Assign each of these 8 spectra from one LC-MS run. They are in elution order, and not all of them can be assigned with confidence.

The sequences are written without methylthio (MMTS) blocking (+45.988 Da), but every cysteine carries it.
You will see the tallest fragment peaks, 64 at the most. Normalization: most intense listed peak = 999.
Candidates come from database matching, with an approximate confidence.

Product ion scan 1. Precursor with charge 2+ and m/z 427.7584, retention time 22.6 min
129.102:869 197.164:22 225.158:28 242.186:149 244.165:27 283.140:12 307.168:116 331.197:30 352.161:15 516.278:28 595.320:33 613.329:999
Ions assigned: y5 613.329, y5²⁺ 307.168, b2 +KL 242.186, b5 +DTH 595.320, y1-H2O 129.102, b2-NH3 225.158
Leading candidate: KLDTHIK
Posterior probability: 0.35

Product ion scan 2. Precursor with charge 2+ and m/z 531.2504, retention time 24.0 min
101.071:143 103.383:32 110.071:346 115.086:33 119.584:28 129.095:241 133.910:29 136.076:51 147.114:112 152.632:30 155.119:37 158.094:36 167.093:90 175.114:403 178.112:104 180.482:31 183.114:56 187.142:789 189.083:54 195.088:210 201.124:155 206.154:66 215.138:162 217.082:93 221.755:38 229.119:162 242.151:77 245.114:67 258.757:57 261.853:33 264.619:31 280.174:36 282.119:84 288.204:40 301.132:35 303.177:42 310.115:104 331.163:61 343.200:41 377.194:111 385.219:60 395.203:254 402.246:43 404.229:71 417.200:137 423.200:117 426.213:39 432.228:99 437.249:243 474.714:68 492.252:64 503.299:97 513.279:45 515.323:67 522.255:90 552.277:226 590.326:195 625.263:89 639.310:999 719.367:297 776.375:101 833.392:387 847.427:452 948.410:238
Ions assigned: y3 +YVR 437.249, y4 +D 552.277, y5 +S 639.310, y6 +H 776.375, y7 +G 833.392, y7²⁺ 417.200, y8 +D 948.410, y8²⁺ 474.714, b2 +LD 229.119, b4 +GH 423.200, b6 +SD 625.263, y1-NH3 158.094, a2 201.124, a4 395.203, precursor-H2O²⁺ 522.255, int. GHS 282.119, int. DGH 310.115, imm. H 110.071, imm. Y 136.076
Leading candidate: LDGHSDYVR
Posterior probability: 0.80

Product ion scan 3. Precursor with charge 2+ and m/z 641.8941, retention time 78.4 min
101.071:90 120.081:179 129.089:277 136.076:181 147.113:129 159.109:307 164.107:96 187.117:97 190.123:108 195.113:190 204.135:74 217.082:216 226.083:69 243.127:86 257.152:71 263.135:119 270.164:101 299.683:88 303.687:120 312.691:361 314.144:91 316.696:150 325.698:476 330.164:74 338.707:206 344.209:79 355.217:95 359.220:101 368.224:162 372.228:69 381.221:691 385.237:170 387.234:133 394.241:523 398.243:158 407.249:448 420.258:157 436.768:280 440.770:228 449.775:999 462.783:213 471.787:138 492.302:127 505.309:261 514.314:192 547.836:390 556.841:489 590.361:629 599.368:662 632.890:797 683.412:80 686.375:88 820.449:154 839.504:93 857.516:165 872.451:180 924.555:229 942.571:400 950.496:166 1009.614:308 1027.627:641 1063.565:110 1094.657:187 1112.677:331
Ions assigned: no ion series assigned
Leading candidate: no reliable match

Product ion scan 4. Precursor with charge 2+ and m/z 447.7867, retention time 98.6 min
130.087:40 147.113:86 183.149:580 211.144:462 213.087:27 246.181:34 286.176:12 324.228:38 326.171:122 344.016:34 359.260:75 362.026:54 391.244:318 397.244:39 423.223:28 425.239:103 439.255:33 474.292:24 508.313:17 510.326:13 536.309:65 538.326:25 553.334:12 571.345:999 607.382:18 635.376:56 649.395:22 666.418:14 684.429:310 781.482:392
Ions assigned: y1 +K 147.113, y2 +V 246.181, y4 +DI 474.292, y5 +P 571.345, y5²⁺ 286.176, y6 +L 684.429, y7 +P 781.482, y7²⁺ 391.244, b2 +IP 211.144, b3 +L 324.228, b5 +PD 536.309, b6 +I 649.395, y1-NH3 130.087, y5-H2O 553.334, y6-H2O 666.418, a2 183.149, a5 508.313, int. PD 213.087, int. LPD 326.171, int. PLPD 423.223, int. PDIV 425.239, int. LPDI 439.255, int. PLPDIV 635.376
Leading candidate: IPLPDIVK
Posterior probability: 0.75

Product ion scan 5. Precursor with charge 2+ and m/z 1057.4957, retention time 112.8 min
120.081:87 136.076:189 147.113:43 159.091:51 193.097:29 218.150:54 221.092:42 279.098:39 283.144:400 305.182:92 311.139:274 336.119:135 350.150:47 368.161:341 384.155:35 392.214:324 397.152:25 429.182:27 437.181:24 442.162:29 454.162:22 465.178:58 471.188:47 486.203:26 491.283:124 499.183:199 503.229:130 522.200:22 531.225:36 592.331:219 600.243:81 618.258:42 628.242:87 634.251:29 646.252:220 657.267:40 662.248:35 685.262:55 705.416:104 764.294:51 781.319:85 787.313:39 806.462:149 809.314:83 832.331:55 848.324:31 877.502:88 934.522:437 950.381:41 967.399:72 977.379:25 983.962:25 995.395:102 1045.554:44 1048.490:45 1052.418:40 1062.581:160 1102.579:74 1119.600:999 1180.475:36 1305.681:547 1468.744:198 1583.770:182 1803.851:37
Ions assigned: no ion series assigned
Leading candidate: unassigned

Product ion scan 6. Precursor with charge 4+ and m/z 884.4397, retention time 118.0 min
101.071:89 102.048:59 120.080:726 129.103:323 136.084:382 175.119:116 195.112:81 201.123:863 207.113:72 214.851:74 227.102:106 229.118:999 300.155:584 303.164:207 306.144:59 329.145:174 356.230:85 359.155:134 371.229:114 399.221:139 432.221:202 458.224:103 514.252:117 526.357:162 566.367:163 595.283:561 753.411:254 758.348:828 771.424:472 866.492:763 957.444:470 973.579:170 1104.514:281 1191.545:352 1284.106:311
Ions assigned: y1 +R 175.119, y3 +EQ 432.221, y4 +Y 595.283, y5 +Y 758.348, y7 +AQ 957.444, y8 +F 1104.514, y9 +S 1191.545, y22²⁺ 1284.106, b2 +VE 229.118, b3 +A 300.155, b4 +V 399.221, b5 +D 514.252, a2 201.123, a4 371.229, int. SFA 306.144, int. DVN 329.145, int. NLK 356.230, imm. Q 101.071, imm. F 120.080
Leading candidate: VEAVDVNLKPASTFTNEKGETISFAQYYEQR
Posterior probability: 0.90
Precursor error: -0.5 ppm | Residues whose order the peaks leave open: V1-E2, V6-K9, P10-I22, A25-Q26, E29-Q30

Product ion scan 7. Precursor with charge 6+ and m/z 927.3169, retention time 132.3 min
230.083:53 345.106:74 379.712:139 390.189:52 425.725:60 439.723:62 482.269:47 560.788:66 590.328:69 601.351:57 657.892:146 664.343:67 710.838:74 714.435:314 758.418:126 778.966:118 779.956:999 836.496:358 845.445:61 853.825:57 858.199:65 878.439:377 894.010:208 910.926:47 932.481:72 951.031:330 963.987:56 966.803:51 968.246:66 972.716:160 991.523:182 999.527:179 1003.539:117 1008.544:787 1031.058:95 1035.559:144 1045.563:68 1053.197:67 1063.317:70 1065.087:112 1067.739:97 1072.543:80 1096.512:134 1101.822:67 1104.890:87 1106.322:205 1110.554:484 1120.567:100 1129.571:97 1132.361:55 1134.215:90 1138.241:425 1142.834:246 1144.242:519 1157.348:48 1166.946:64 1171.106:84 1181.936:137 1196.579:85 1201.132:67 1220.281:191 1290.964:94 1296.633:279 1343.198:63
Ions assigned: no ion series assigned
Leading candidate: no peptide assigned

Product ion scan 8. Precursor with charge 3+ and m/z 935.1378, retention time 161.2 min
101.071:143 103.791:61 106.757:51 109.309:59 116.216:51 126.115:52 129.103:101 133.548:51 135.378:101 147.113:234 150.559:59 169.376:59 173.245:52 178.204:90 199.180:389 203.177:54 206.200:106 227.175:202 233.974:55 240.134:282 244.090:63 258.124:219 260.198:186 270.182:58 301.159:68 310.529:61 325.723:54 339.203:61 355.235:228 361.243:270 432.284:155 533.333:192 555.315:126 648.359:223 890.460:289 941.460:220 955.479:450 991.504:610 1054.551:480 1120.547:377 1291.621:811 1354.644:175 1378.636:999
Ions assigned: no ion series assigned
Leading candidate: no confident match

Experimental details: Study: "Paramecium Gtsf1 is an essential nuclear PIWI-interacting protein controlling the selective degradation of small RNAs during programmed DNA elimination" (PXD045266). The biological material was derived from Paramecium triaurelia. Conditions of this sample: strain: 51; material: whole cells; time: about 1.5 h before onset of autogamy; extract: anti-FLAG immunoprecipitation. Proteins were proteolysed with trypsin. MS/MS acquired on LTQ Orbitrap Elite.